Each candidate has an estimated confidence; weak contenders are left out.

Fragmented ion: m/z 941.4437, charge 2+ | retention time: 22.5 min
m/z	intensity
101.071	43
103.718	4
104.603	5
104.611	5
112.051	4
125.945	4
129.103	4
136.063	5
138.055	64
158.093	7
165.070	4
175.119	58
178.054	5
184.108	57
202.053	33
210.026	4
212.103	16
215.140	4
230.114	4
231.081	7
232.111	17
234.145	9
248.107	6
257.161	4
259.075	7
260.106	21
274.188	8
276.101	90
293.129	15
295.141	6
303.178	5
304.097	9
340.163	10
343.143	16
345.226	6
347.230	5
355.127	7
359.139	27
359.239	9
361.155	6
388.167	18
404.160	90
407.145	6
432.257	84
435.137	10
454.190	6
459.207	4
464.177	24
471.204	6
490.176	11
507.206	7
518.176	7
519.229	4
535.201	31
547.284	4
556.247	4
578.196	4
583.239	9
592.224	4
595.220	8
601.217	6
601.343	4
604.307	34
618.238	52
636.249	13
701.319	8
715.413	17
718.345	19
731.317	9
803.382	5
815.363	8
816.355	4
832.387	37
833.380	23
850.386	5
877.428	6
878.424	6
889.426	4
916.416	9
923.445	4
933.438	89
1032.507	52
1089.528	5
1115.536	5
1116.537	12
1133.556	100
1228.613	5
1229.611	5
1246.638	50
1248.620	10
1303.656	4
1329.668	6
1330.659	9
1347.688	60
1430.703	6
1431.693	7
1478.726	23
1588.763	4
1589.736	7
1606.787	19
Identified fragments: y1+ 175.12; y2+ 274.19; y3+ 345.23; y4+ 432.26; y5+ 547.28; y6+ 604.31; y7+ 718.35; y8+ 832.39; y9+ 933.44; y10+ 1032.51; y11+ 1133.56; y12+ 1246.64; y13+ 1347.69; y14+ 1478.73; y15+ 1606.79; b2+ 276.10; b3+ 404.16; b4+ 535.20; b5+ 636.25; b7+ 850.39; y1-NH3+ 158.09; y2-NH3+ 257.16; y7-NH3+ 701.32; y8-NH3+ 815.36; y9-NH3+ 916.42; y11-H2O+ 1115.54; y11-NH3+ 1116.54; y12-NH3+ 1229.61; y13-H2O+ 1329.67; y13-NH3+ 1330.66; y15-H2O+ 1588.76; b2-CH4SO+ 212.10; b3-CH4SO+ 340.16; b4-CH4SO+ 471.20; b4-NH3+ 518.18; b5-H2O+ 618.24; b6-H2O+ 731.32; a1+ 101.07; a2+ 248.11; a4+ 507.21; int(TL) 215.14; int(QM-CO) 232.11; int(QM) 260.11; int(QMT-H2O) 343.14; int(QMT) 361.16; int(M[Oxidation]QM) 407.15
Match: [Carbamidomethyl]-AM[Oxidation]QMTLTVTNNGDSAVR
Confidence: fairly confident, 85%
Modified residues: carbamidomethylation on the N-terminus and oxidation on M2; Molecular formula: C74H128N24O29S2; Calculated monoisotopic mass: 1880.8720 Da; Mass error: +0.4 ppm; Order taken from the database: A1-M2

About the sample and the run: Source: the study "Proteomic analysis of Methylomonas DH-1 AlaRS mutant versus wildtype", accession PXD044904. The sample originates from Methylomonas sp. The sample: strain: DH-1; material: cells; medium: nitrate mineral salts medium with 20% methane. Digestion protease: trypsin. Mass spectrometer Q Exactive Plus, fragmentation HCD.